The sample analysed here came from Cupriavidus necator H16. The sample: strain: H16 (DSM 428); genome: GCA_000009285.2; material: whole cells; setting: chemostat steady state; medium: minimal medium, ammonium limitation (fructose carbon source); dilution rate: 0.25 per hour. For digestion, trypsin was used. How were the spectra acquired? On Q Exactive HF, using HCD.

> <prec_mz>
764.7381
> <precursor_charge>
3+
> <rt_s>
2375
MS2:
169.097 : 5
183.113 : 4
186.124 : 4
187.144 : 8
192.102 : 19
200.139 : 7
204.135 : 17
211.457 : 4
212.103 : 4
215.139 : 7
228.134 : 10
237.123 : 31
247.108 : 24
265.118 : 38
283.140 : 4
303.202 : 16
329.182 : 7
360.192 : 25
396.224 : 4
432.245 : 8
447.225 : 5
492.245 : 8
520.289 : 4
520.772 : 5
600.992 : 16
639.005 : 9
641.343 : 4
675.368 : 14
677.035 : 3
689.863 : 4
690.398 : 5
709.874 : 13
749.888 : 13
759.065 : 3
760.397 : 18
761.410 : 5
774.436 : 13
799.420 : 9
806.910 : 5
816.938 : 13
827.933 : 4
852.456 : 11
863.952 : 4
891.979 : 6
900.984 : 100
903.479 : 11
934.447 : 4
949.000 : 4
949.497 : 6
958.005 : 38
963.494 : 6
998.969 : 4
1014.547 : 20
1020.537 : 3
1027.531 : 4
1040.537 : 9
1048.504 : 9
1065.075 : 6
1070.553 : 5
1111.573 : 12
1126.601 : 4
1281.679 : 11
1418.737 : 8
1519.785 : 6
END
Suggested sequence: YTINPALTHGIAHEVGSVEVGK
Confidence: 0.99
Also possible: -
Mods: none | Molecular formula: C102H162N28O32 | Calculated monoisotopic mass: 2291.1910 Da | Taxon: Cupriavidus necator | Residues the ladder does not order: G10-I11, G16-V18, G21-K22
Fragment assignments:
204.135 → y2+
303.202 → y3+
432.245 → y4+
675.368 → y7+
774.436 → y8+
903.479 → y9+
1040.537 → y10+
520.772 → y10++
1111.573 → y11+
1281.679 → y13+
641.343 → y13++
1418.737 → y14+
709.874 → y14++
1519.785 → y15+
760.397 → y15++
816.938 → y16++
852.456 → y17++
900.984 → y18++
958.005 → y19++
639.005 → y19+++
1014.547 → y20++
1065.075 → y21++
265.118 → b2+
492.245 → b4+
186.124 → y2-H2O+
329.182 → y7-H2O++
891.979 → y18-H2O++
949.000 → y19-H2O++
949.497 → y19-NH3++
247.108 → b2-H2O+
360.192 → b3-H2O+
237.123 → a2+
759.065 → prec-NH3+++
169.097 → int PA
187.144 → int TI-CO
200.139 → int IN-CO
212.103 → int NP
215.139 → int TI
228.134 → int IN
283.140 → int NPA
396.224 → int INPA
520.289 → int PALTH